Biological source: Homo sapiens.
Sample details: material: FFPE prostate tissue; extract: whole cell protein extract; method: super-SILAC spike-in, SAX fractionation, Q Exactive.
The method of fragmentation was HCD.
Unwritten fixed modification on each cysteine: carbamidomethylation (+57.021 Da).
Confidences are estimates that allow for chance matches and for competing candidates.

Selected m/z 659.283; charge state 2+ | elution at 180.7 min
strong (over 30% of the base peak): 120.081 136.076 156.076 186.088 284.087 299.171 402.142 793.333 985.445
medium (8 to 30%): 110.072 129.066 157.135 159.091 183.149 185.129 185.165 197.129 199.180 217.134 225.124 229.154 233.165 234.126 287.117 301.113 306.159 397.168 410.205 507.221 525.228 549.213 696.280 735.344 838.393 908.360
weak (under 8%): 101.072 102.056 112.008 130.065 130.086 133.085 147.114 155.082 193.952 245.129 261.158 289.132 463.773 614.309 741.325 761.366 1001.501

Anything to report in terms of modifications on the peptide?
Reportable modification: yes; cyclisation to pyroglutamate on the N-terminus.

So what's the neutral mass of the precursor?
Computed: 1316.551 Da. Method: (m/z − 1.00728) × 2.

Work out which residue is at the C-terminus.
Histidine, symbol H.

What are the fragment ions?
156.076 = y1 +H | 287.117 = y2 +M | 402.142 = y3 +D | 549.213 = y4 +F | 696.280 = y5 +F | 793.333 = y6 +P | 397.168 = y6^2 | 908.360 = y7 +D | 225.124 = b2 +[Gln->pyro-Glu]-QL | 410.205 = b4 +GQ | 525.228 = b5 +D | 507.221 = b5-18 | 197.129 = a2 | 186.088 = internal GQ | 217.134 = internal PF-28 | 245.129 = internal PF | 299.171 = internal LGQ | 301.113 = internal GQD | 101.072 = imm Q | 110.072 = imm H | 120.081 = imm F

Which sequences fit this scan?
[Gln->pyro-Glu]-QLGQDPFFDMH (prob. 99%)